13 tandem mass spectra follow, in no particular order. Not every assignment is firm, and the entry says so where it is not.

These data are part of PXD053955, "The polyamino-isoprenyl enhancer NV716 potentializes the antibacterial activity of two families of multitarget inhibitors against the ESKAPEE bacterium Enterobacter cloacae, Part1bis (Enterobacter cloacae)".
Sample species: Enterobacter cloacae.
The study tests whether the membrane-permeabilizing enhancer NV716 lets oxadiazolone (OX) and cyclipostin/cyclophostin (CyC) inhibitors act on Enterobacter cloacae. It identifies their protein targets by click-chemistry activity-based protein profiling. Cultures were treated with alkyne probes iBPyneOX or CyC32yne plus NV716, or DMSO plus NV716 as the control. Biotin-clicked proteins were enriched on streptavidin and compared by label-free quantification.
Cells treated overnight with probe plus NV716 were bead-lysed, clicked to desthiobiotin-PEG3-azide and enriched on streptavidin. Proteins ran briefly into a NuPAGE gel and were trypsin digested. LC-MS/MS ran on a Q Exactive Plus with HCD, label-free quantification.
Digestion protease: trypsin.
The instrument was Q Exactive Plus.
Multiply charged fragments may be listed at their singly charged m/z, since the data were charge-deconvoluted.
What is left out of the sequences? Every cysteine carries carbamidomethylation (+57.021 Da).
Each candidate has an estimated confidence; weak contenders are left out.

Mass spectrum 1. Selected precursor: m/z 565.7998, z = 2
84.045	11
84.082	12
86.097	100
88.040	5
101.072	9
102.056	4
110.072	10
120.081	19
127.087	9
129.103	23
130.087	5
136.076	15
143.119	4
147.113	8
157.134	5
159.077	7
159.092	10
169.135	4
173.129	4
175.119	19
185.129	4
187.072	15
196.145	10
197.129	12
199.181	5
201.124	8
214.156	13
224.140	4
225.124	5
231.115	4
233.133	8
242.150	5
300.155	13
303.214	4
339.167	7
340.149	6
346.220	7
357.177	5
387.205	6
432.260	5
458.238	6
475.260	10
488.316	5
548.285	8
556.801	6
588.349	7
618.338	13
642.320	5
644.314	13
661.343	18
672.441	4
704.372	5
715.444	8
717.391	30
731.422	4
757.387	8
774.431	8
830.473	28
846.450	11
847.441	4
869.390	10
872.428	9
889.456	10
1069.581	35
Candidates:
1. QLDLWEK(+43.01)R, probability 90%
Molecular formula: C50H79N15O15
Calculated monoisotopic mass: 1129.5880 Da
Mass error: -2.6 ppm
Matched intensity: 42%
Backbone bonds with an ion: 6 of 7
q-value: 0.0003
Peak assignments: 84.045 -> E-H2O immonium, 86.097 -> L/I immonium, 88.040 -> D immonium, 101.072 -> a1, 102.056 -> E immonium, 159.092 -> W immonium, 175.119 -> y1, 214.156 -> a2, 224.140 -> b2-H2O, 225.124 -> b2-NH3, 242.150 -> b2, 339.167 -> b3-H2O, 340.149 -> b3-NH3, 346.220 -> y2, 357.177 -> b3, 458.238 -> y3-NH3, 475.260 -> y3, 556.801 -> p-H2O 2+, 644.314 -> y4-NH3, 661.343 -> y4, 774.431 -> y5, 872.428 -> y6-NH3, 889.456 -> y6

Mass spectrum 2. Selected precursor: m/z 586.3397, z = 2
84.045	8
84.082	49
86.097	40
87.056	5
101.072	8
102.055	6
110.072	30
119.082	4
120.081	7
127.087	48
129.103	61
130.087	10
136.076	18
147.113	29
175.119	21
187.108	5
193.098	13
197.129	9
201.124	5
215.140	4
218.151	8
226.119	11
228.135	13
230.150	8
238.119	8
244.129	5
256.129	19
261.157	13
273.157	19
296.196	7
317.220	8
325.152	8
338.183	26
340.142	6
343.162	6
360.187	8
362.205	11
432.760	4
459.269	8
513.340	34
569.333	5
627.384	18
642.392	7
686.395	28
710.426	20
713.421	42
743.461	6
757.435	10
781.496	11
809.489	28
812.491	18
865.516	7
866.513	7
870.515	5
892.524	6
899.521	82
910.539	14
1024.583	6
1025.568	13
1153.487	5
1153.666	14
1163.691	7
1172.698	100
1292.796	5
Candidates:
1. TK(+43.01)SVAEPVVAK, probability 85%
Molecular formula: C51H90N14O17
Calculated monoisotopic mass: 1170.6608 Da
Mass error: +3.4 ppm
Matched intensity: 40%
Backbone bonds with an ion: 7 of 10
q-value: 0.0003
Peak assignments: 84.045 -> E-H2O immonium, 84.082 -> K-NH3 immonium, 102.055 -> E immonium, 129.103 -> y1-H2O, 130.087 -> y1-NH3, 147.113 -> y1, 201.124 -> y2-NH3, 218.151 -> y2, 256.129 -> b2-NH3, 273.157 -> b2, 296.196 -> internal-PVV, 317.220 -> y3, 343.162 -> b3-NH3, 360.187 -> b3, 513.340 -> y5, 713.421 -> y7, 812.491 -> y8, 899.521 -> y9, 1025.568 -> b10

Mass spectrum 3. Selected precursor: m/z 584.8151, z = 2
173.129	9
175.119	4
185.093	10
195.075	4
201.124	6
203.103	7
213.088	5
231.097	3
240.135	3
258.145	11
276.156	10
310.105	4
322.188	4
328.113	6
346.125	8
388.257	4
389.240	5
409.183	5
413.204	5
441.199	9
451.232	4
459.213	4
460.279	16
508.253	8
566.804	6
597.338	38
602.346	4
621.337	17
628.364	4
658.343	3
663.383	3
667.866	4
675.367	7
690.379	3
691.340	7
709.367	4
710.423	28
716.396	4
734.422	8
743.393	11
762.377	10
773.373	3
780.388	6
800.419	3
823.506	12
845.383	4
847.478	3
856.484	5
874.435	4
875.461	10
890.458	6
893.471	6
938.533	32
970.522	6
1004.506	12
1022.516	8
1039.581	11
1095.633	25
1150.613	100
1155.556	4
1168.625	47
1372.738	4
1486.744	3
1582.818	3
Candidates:
1. ETDLLHAIEK, probability 99%
Molecular formula: C51H85N13O18
Calculated monoisotopic mass: 1167.6136 Da
Mass error: +1.8 ppm
Matched intensity: 51%
Backbone bonds with an ion: 9 of 9
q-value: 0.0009
Peak assignments: 203.103 -> a2, 213.088 -> b2-H2O, 231.097 -> b2, 258.145 -> y2-H2O, 276.156 -> y2, 322.188 -> internal-LHA, 328.113 -> b3-H2O, 346.125 -> b3, 389.240 -> y3, 441.199 -> b4-H2O, 451.232 -> internal-HAIE, 459.213 -> b4, 460.279 -> y4, 597.338 -> y5, 691.340 -> b6-H2O, 710.423 -> y6, 762.377 -> b7-H2O, 780.388 -> b7, 823.506 -> y7, 875.461 -> b8-H2O, 893.471 -> b8, 938.533 -> y8, 1004.506 -> b9-H2O, 1022.516 -> b9, 1039.581 -> y9, 1168.625 -> p

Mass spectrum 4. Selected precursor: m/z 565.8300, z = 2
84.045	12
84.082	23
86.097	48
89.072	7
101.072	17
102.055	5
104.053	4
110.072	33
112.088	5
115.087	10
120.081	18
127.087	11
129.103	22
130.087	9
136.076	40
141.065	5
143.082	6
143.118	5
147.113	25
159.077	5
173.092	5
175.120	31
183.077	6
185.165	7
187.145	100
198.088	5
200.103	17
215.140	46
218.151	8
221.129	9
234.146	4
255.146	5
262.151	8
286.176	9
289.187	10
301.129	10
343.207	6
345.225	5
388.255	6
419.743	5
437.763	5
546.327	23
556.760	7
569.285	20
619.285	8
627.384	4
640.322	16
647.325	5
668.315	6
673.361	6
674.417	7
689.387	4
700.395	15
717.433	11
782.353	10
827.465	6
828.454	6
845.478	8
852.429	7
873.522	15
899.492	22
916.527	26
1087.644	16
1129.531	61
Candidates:
1. TLAQK(+43.01)SAVAAK, probability 90%
Molecular formula: C48H87N15O16
Calculated monoisotopic mass: 1129.6455 Da
Mass error: -0.1 ppm
Matched intensity: 53%
Backbone bonds with an ion: 8 of 10
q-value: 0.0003
Peak assignments: 84.045 -> Q-NH3 immonium, 84.082 -> K-NH3 immonium, 86.097 -> L/I immonium, 101.072 -> Q immonium, 115.087 -> internal-AA-CO, 129.103 -> y1-H2O, 130.087 -> y1-NH3, 141.065 -> internal-SA-H2O, 143.082 -> internal-AA, 147.113 -> y1, 159.077 -> internal-SA, 187.145 -> a2, 200.103 -> internal-AQ, 215.140 -> b2, 218.151 -> y2, 286.176 -> b3, 289.187 -> y3, 388.255 -> y4, 546.327 -> y6, 700.395 -> y7-NH3, 717.433 -> y7, 827.465 -> y8-H2O, 828.454 -> y8-NH3, 845.478 -> y8, 899.492 -> y9-NH3, 916.527 -> y9

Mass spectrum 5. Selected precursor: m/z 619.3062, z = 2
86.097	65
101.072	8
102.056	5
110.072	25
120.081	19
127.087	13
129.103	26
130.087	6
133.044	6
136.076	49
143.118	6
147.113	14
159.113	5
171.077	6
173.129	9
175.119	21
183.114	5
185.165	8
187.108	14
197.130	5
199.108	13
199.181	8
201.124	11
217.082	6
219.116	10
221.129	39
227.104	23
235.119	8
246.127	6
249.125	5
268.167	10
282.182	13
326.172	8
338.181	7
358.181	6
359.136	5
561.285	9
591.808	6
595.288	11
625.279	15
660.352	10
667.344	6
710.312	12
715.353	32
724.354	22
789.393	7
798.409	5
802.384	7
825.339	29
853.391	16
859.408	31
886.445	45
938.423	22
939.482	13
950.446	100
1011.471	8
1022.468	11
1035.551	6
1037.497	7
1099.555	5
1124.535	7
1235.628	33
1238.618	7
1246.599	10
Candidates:
1. LSVLDDEQYR, probability 99%
Molecular formula: C53H84N14O20
Calculated monoisotopic mass: 1236.5986 Da
Mass error: -0.6 ppm
Matched intensity: 29%
Backbone bonds with an ion: 8 of 9
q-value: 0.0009
Peak assignments: 86.097 -> L/I immonium, 101.072 -> Q immonium, 102.056 -> E immonium, 136.076 -> Y immonium, 173.129 -> a2, 175.119 -> y1, 183.114 -> b2-H2O, 201.124 -> b2, 282.182 -> b3-H2O, 338.181 -> y2, 595.288 -> y4, 710.312 -> y5, 825.339 -> y6, 938.423 -> y7, 1037.497 -> y8, 1124.535 -> y9

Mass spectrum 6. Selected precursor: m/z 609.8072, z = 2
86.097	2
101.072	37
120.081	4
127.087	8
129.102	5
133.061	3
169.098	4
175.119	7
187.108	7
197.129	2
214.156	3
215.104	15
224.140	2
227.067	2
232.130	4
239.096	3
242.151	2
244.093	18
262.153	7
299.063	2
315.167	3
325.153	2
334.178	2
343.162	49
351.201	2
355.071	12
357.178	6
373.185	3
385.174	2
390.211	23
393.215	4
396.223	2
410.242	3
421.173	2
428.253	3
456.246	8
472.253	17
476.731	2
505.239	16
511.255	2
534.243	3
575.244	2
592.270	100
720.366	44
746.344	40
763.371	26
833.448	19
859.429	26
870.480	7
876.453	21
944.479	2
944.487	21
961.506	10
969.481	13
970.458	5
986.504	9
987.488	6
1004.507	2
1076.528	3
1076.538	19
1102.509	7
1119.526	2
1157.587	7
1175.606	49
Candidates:
1. VDQLK(+43.01)SDQSR, probability 90%
Molecular formula: C48H83N17O20
Calculated monoisotopic mass: 1217.6000 Da
Mass error: -0.1 ppm
Matched intensity: 61%
Backbone bonds with an ion: 8 of 9
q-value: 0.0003
Peak assignments: 86.097 -> L/I immonium, 101.072 -> Q immonium, 175.119 -> y1, 187.108 -> a2, 214.156 -> internal-QL-CO, 215.104 -> b2, 242.151 -> internal-QL, 244.093 -> internal-DQ, 262.153 -> y2, 315.167 -> a3, 325.153 -> b3-H2O, 343.162 -> b3, 357.178 -> internal-DQL, 373.185 -> y3-NH3, 390.211 -> y3, 428.253 -> a4, 456.246 -> b4, 505.239 -> y4, 575.244 -> y5-NH3, 592.270 -> y5, 746.344 -> y6-NH3, 763.371 -> y6, 859.429 -> y7-NH3, 876.453 -> y7, 986.504 -> y8-H2O, 987.488 -> y8-NH3, 1004.507 -> y8, 1102.509 -> y9-NH3

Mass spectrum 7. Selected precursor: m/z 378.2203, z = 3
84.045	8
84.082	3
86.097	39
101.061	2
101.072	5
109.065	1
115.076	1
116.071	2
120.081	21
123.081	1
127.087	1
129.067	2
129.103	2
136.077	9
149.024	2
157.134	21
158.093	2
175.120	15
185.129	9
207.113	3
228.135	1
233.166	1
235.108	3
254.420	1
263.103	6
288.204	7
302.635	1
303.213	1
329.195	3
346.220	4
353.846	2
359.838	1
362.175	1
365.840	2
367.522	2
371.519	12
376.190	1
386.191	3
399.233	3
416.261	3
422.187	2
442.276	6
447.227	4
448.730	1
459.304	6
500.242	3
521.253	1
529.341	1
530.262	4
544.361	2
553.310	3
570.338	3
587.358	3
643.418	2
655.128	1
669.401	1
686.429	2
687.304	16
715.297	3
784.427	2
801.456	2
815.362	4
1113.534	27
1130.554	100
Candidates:
1. ALFDVQIK(+43.01)R, probability 90%
Molecular formula: C51H85N15O14
Calculated monoisotopic mass: 1131.6400 Da
Mass error: -0.9 ppm
Matched intensity: 39%
Backbone bonds with an ion: 7 of 8
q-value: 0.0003
Peak assignments: 84.045 -> Q-NH3 immonium, 86.097 -> L/I immonium, 101.072 -> Q immonium, 120.081 -> F immonium, 157.134 -> a2, 158.093 -> y1-NH3, 175.120 -> y1, 185.129 -> b2, 329.195 -> y2-NH3, 346.220 -> y2, 376.190 -> internal-LFD, 442.276 -> y3-NH3, 447.227 -> b4, 459.304 -> y3, 570.338 -> y4-NH3, 587.358 -> y4, 669.401 -> y5-NH3, 686.429 -> y5, 784.427 -> y6-NH3, 801.456 -> y6

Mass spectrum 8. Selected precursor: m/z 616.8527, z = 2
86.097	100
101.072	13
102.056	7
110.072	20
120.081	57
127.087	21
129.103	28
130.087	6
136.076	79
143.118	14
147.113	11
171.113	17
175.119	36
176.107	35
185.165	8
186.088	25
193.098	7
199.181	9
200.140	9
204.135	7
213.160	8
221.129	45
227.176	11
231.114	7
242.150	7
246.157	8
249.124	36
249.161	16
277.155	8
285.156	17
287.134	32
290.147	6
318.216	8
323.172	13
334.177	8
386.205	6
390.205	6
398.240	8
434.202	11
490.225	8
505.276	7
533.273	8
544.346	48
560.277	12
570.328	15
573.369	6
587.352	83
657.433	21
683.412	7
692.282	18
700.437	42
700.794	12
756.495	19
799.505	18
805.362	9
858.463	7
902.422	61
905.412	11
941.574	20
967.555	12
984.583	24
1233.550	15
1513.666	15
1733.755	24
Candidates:
1. FTGQVLPTAK(+43.01)K, probability 90%
Molecular formula: C56H93N15O16
Calculated monoisotopic mass: 1231.6925 Da
Mass error: -1.3 ppm
Matched intensity: 47%
Backbone bonds with an ion: 6 of 10
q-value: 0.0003
Peak assignments: 86.097 -> L/I immonium, 101.072 -> Q immonium, 120.081 -> F immonium, 129.103 -> y1-H2O, 130.087 -> y1-NH3, 147.113 -> y1, 221.129 -> a2, 231.114 -> b2-H2O, 249.124 -> b2, 285.156 -> internal-GQV, 287.134 -> internal-TGQ, 318.216 -> y2, 386.205 -> internal-TGQV, 398.240 -> internal-GQVL, 434.202 -> b4, 505.276 -> a5, 533.273 -> b5, 570.328 -> y5-NH3, 587.352 -> y5, 683.412 -> y6-NH3, 700.437 -> y6, 799.505 -> y7, 967.555 -> y9-NH3, 984.583 -> y9

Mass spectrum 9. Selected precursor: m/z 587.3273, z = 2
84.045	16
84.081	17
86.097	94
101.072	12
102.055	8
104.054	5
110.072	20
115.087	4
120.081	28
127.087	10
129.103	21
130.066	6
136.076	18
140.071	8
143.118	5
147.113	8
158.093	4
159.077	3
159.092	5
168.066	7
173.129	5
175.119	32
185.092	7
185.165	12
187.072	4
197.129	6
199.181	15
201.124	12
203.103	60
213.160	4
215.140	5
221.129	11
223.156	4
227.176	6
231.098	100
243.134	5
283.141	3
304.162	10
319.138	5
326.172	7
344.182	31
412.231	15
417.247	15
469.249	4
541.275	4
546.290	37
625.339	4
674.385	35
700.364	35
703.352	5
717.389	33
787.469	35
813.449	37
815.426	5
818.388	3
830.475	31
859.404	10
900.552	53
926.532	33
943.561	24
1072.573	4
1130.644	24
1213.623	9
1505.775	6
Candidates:
1. TELLK(+43.01)ELER, probability 90%
Molecular formula: C50H88N14O18
Calculated monoisotopic mass: 1172.6401 Da
Mass error: -0.0 ppm
Matched intensity: 58%
Backbone bonds with an ion: 7 of 8
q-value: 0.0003
Peak assignments: 84.045 -> E-H2O immonium, 86.097 -> L/I immonium, 102.055 -> E immonium, 158.093 -> y1-NH3, 175.119 -> y1, 199.181 -> internal-LL-CO, 203.103 -> a2, 215.140 -> internal-EL-CO, 227.176 -> internal-LL, 231.098 -> b2, 243.134 -> internal-EL, 304.162 -> y2, 326.172 -> b3-H2O, 344.182 -> b3, 417.247 -> y3, 546.290 -> y4, 700.364 -> y5-NH3, 717.389 -> y5, 813.449 -> y6-NH3, 830.475 -> y6, 926.532 -> y7-NH3, 943.561 -> y7

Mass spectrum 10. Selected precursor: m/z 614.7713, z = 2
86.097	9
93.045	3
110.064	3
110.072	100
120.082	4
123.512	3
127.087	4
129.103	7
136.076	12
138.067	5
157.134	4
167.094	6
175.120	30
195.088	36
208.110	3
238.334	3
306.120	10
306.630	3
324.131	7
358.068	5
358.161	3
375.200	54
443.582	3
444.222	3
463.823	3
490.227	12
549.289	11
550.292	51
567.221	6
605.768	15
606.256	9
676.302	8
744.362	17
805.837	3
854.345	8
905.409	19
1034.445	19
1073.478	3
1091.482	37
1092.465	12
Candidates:
1. HGETQWN(+0.98)AER, probability 99%
Molecular formula: C51H73N17O19
Calculated monoisotopic mass: 1227.5269 Da
Mass error: +1.0 ppm
Matched intensity: 64%
Backbone bonds with an ion: 7 of 9
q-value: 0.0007
Peak assignments: 110.072 -> H immonium, 167.094 -> a2, 175.120 -> y1, 195.088 -> b2, 306.120 -> b3-H2O, 324.131 -> b3, 375.200 -> y3, 490.227 -> y4, 605.768 -> p-H2O 2+, 606.256 -> p-NH3 2+, 676.302 -> y5, 854.345 -> b7, 905.409 -> y7, 1073.478 -> y9-H2O, 1091.482 -> y9

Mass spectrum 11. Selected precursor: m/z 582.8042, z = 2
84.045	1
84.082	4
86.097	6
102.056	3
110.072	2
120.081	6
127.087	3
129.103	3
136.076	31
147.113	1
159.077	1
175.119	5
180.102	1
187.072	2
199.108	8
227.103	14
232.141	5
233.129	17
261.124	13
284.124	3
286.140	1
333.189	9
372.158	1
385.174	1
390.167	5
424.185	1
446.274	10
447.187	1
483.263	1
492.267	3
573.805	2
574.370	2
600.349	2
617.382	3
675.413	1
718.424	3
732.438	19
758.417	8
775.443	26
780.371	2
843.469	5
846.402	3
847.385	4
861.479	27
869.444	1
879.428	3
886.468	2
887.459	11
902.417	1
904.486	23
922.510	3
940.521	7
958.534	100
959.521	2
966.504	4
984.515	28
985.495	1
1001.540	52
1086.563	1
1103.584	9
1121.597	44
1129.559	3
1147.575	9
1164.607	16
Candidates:
1. YPEGTK(+43.01)LTGR, probability 90%
Molecular formula: C50H81N15O17
Calculated monoisotopic mass: 1163.5935 Da
Mass error: +0.3 ppm
Matched intensity: 53%
Backbone bonds with an ion: 8 of 9
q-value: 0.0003
Peak assignments: 84.045 -> E-H2O immonium, 86.097 -> L/I immonium, 102.056 -> E immonium, 136.076 -> Y immonium, 159.077 -> internal-GT, 175.119 -> y1, 187.072 -> internal-EG, 199.108 -> internal-PE-CO, 227.103 -> internal-PE, 232.141 -> y2, 233.129 -> a2, 261.124 -> b2, 284.124 -> internal-PEG, 333.189 -> y3, 372.158 -> b3-H2O, 385.174 -> internal-PEGT, 390.167 -> b3, 446.274 -> y4, 447.187 -> b4, 492.267 -> y9-H2O 2+, 573.805 -> p-H2O 2+, 600.349 -> y5-NH3, 718.424 -> y6, 758.417 -> y7-NH3, 775.443 -> y7, 886.468 -> y8-H2O, 887.459 -> y8-NH3, 904.486 -> y8, 984.515 -> y9-NH3, 1001.540 -> y9, 1164.607 -> p

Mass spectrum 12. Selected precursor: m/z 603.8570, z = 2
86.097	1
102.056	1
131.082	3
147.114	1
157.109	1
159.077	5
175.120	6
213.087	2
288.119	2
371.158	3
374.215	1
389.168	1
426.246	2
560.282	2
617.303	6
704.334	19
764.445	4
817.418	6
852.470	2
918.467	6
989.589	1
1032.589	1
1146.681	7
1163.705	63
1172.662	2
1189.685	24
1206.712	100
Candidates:
1. RVVPSPQPK(+43.01)R, probability 40%
Peak assignments: 157.109 -> y1-H2O, 175.120 -> y1, 374.215 -> b7-NH3 2+, 426.246 -> y3-NH3, 764.445 -> b7, 852.470 -> y7, 1032.589 -> b9, 1206.712 -> p

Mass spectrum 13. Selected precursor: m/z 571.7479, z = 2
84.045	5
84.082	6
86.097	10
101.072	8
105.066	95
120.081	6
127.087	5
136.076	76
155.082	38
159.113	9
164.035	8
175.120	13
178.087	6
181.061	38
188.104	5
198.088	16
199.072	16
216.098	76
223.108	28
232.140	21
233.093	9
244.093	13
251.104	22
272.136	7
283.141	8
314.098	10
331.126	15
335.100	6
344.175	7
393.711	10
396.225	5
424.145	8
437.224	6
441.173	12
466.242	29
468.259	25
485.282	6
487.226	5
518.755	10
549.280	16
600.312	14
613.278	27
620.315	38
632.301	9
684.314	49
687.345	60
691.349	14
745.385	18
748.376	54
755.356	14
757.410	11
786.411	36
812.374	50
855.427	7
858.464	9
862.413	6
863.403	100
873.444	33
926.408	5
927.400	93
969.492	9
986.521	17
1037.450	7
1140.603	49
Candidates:
1. SQN(+0.98)GAAM(+15.99)SFGR, probability 99%
Molecular formula: C45H71N15O18S
Calculated monoisotopic mass: 1141.4822 Da
Mass error: -0.9 ppm
Matched intensity: 49%
Backbone bonds with an ion: 8 of 10
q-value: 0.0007
Peak assignments: 84.045 -> Q-NH3 immonium, 101.072 -> Q immonium, 120.081 -> F immonium, 175.120 -> y1, 188.104 -> a2, 198.088 -> b2-H2O, 199.072 -> b2-NH3, 216.098 -> b2, 232.140 -> y2, 244.093 -> internal-N(+0.98)GA, 314.098 -> b3-NH3, 331.126 -> b3, 441.173 -> b5-H2O, 466.242 -> y4, 549.280 -> y5-CH4SO, 613.278 -> y5, 620.315 -> y6-CH4SO, 684.314 -> y6, 691.349 -> y7-CH4SO, 748.376 -> y8-CH4SO, 755.356 -> y7, 812.374 -> y8, 863.403 -> y9-CH4SO, 927.400 -> y9, 1037.450 -> y10-H2O